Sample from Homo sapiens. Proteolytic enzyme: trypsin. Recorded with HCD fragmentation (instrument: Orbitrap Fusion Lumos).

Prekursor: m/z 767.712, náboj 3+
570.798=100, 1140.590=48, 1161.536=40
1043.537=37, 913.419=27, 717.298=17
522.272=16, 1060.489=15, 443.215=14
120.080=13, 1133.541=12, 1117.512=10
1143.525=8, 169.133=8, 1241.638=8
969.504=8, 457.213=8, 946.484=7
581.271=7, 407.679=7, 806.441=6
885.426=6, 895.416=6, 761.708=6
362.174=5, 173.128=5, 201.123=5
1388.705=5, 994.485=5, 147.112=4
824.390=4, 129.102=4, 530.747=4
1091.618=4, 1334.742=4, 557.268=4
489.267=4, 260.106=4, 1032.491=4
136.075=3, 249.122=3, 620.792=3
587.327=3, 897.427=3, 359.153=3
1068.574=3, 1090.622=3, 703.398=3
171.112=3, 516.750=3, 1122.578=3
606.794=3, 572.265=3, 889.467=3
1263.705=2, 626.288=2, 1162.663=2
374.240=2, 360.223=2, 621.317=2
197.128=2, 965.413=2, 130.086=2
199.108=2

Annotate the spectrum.
y1+ +K 147.11, y3+ +QV 374.24, y4+ +D 489.27, y6+ +TL 703.40, y8+ +GE 889.47, y9+ +G 946.48, y10+ +P 1043.54, y10++ 522.27, y11+ +P 1140.59, y11++ 570.80, y12+ +T 1241.64, y12++ 621.32, y13+ +F 1388.71, b5+ 557.27, b6+ +C(cam) 717.30, b6++ 359.15, b7++ +P 407.68, b8+ +V 913.42, b8++ 457.21, b9+ +F 1060.49, b9++ 530.75, b10+ +T 1161.54, b10++ 581.27, y1-H2O+ 129.10, y1-NH3+ 130.09, y11-H2O+ 1122.58, b8-H2O+ 895.42, b10-H2O+ 1143.53, b10-H2O++ 572.27, b11-H2O++ 620.79, a8+ 885.43, a9+ 1032.49, a10+ 1133.54, precursor-H2O+++ 761.71, int. PV-CO 169.13, int. TP-CO 171.11, int. PV 197.13, int. TP 199.11, int. FT 249.12, imm(F) 120.08

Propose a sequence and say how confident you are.
AAREEC(cam)PVFTPPGGETLDQVK, near certain, 99%

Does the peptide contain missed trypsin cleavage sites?
missed=1; after R3.

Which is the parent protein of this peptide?
Fructose-2,6-bisphosphatase TIGAR (TIGAR, Q9NQ88), residues 109 to 129.